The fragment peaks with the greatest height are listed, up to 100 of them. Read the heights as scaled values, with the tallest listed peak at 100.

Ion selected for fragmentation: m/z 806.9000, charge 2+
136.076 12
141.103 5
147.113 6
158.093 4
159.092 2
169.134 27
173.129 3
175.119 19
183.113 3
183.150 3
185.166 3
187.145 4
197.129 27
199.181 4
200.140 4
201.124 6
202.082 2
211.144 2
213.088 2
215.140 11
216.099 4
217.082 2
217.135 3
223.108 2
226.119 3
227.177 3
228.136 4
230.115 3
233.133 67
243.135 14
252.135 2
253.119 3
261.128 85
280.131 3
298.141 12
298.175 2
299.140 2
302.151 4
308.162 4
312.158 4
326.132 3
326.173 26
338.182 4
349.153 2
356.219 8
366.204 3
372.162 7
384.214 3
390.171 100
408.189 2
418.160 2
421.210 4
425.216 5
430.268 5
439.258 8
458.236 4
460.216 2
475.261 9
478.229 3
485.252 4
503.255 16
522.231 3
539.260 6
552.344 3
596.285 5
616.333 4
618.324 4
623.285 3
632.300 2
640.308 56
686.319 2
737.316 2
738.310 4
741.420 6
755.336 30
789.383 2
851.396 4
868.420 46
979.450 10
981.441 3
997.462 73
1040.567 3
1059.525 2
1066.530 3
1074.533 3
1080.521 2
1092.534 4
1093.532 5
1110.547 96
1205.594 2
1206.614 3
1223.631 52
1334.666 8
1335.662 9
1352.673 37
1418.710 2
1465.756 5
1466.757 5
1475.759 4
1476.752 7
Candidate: unidentified
Precursor neutral mass: 1611.785 Da

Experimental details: The sample: organism: Pseudodiploria strigosa; material: coral nubbin (tissue with skeleton). Peptides were generated by digestion with trypsin. Instrument | Orbitrap Fusion Lumos.